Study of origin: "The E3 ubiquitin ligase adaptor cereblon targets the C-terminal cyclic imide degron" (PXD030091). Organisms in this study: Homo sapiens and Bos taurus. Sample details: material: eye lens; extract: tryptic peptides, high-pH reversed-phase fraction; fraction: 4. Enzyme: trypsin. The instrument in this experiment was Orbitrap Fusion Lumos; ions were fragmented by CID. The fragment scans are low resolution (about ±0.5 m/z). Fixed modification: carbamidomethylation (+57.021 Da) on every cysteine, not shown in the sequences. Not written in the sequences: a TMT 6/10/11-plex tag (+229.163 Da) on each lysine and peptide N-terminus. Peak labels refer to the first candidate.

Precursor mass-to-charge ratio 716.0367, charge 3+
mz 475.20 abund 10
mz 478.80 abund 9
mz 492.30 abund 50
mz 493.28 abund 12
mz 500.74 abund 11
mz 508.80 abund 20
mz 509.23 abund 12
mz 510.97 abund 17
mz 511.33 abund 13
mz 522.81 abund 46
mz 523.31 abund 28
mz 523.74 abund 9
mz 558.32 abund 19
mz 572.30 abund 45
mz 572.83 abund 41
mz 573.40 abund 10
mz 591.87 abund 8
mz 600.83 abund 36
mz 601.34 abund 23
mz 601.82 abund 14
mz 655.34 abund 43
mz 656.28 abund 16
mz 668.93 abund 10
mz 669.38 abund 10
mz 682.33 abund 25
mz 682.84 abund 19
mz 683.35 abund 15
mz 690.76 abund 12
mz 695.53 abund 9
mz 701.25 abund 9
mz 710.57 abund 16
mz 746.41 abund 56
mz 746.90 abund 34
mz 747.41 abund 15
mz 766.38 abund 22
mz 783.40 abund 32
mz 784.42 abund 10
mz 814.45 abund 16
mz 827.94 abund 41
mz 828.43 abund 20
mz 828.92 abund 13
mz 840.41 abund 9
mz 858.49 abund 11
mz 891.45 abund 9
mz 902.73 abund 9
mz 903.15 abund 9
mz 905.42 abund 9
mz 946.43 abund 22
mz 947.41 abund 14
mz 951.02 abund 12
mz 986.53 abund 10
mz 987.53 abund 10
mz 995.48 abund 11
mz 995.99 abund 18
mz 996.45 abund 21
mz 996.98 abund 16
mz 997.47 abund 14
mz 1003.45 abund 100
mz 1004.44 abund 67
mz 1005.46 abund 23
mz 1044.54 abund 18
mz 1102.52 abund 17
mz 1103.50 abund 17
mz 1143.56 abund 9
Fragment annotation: 475.20 [y4-NH3] | 492.30 [y4] | 493.28 [y4 isotope] | 522.81 [b7^2+] | 572.30 [b8^2+] | 600.83 [b9^2+] | 655.34 [y5] | 656.28 [y5 isotope] | 682.33 [b10^2+ or b4-H2O] | 695.53 [y11^2+] | 746.41 [b11^2+] | 766.38 [y6-NH3] | 783.40 [y6] | 784.42 [y6 isotope] | 827.94 [b12^2+] | 858.49 [b6] | 946.43 [y7] | 947.41 [y7 isotope] | 986.53 [b15^2+] | 1003.45 [y8] | 1004.44 [y8 isotope] | 1044.54 [b7] | 1102.52 [y9] | 1143.56 [b8]
Plausible peptides: {"RVQSGTWVGYQYPGYR": "near certain"}
PTMs: only the fixed ones
Elemental formula: C96[13C]4H145N26[15N]O26
Intensity explained: 54%
Bonds covered: 9 of 15
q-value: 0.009
Termini: one end was not made by the enzyme
Order not fixed by the main ion series: R1-G5, P13-Y15